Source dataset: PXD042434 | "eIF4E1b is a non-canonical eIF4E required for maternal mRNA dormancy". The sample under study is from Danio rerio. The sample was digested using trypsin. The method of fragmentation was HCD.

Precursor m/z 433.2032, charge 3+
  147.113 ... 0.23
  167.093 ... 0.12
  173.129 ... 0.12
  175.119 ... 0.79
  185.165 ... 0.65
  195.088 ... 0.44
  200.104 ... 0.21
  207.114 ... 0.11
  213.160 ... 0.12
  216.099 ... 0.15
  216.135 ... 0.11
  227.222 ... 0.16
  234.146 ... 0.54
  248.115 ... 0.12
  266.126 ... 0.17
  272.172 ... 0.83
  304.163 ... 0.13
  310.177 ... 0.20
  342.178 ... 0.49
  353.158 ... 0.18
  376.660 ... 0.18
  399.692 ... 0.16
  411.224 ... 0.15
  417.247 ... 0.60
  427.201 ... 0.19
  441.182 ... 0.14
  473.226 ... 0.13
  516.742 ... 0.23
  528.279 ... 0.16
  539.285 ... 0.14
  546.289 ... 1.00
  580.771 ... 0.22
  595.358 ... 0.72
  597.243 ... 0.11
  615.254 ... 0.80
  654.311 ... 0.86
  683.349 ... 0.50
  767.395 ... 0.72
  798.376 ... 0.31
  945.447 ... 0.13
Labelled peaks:
* 175.12 = y1
* 304.16 = y2
* 417.25 = y3
* 546.29 = y4
* 683.35 = y5
* 342.18 = y5++
* 798.38 = y6
* 399.69 = y6++
* 945.45 = y7
* 473.23 = y7++
* 516.74 = y8++
* 580.77 = y10++
* 195.09 = b2
* 266.13 = b3
* 353.16 = b4
* 615.25 = b6
* 376.66 = b7++
* 441.18 = b8++
* 528.28 = y4-H2O
* 248.12 = b3-H2O
* 597.24 = b6-H2O
* 167.09 = a2
* 427.20 = parent-H2O+++
* 216.10 = GAS internal
Rank 1: HGASFDHELER
Reliability: secure, 99%
Modified residues: none
Chemical formula: C55H80N18O19
Theoretical neutral mass: 1296.5847 Da
Precursor error: +2.4 ppm
Share of listed intensity explained: 56%
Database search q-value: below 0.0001
Neutral mass: 1296.588 Da
Order not fixed by the main ion series: none